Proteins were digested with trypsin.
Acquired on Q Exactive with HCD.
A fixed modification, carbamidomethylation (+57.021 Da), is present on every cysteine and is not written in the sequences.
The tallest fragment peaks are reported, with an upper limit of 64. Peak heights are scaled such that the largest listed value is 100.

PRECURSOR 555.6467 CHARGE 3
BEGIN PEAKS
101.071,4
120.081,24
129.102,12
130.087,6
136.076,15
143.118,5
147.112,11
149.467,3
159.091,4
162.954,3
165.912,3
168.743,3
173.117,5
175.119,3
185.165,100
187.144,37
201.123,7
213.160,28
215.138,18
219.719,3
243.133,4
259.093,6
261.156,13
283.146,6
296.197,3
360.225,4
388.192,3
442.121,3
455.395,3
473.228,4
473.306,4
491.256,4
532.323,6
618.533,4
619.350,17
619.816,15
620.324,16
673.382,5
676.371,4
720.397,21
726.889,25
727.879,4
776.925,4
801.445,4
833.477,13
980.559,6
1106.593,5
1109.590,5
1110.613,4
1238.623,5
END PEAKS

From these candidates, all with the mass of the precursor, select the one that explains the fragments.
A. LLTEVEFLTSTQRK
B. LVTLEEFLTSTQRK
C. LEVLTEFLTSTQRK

Select B (LVTLEEFLTSTQRK). The b and y ion matches total 7 for A, 12 for B and 8 for C.

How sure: 99%
Peak assignments: 147.112 -> y1, 532.323 -> y4, 619.350 -> y5, 720.397 -> y6, 833.477 -> y7, 980.559 -> y8, 1109.590 -> y9, 1238.623 -> y10, 619.816 -> y10^2, 676.371 -> y11^2, 726.889 -> y12^2, 213.160 -> b2, 129.102 -> y1-H2O, 130.087 -> y1-NH3, 296.197 -> b3-H2O, 185.165 -> a2, 187.144 -> internal TL-CO, 201.123 -> internal VT, 215.138 -> internal TL, 243.133 -> internal LE, 259.093 -> internal EE, 101.071 -> Q immonium, 120.081 -> F immonium, 620.324 -> y10^2 M+1